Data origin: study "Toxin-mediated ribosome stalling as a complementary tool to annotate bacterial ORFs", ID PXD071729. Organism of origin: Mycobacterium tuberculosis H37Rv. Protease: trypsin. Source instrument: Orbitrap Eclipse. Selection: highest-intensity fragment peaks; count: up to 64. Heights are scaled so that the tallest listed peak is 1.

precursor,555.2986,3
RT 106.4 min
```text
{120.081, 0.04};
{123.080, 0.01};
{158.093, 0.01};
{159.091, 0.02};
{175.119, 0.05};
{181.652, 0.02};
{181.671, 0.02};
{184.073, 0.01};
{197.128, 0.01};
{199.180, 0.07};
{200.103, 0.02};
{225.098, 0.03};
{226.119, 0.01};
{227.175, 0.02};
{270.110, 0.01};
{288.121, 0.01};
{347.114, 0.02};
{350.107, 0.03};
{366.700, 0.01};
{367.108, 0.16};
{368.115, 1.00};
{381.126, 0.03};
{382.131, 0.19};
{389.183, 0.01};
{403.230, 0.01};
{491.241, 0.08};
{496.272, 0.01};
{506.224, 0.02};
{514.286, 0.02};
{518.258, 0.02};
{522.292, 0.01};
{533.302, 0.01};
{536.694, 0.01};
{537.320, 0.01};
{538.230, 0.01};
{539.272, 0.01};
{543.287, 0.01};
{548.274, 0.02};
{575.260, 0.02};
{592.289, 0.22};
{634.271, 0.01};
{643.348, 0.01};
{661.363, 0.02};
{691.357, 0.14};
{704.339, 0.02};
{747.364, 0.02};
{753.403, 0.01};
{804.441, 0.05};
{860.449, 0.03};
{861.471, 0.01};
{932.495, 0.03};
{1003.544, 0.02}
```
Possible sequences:
1. IIADTFAQLVTGQMR: firm
Modified residues: none; Elemental formula: C73H122N20O22S; Precursor error: -1.4 ppm; Share of listed intensity explained: 32%; Bonds covered: 9 of 14; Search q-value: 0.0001; Species: Mycobacterium tuberculosis; Observed mass: 1662.874 Da
Assigned peaks:
120.08 → imm F
158.09 → y1-NH3
175.12 → y1
199.18 → a2
227.18 → b2
270.11 → ADT-H2O internal
288.12 → ADT internal
491.24 → y4
496.27 → b5-H2O
514.29 → b5
575.26 → y5-NH3
592.29 → y5
643.35 → b6-H2O
661.36 → b6
691.36 → y6
804.44 → y7
860.45 → b8
932.50 → y8
1003.54 → y9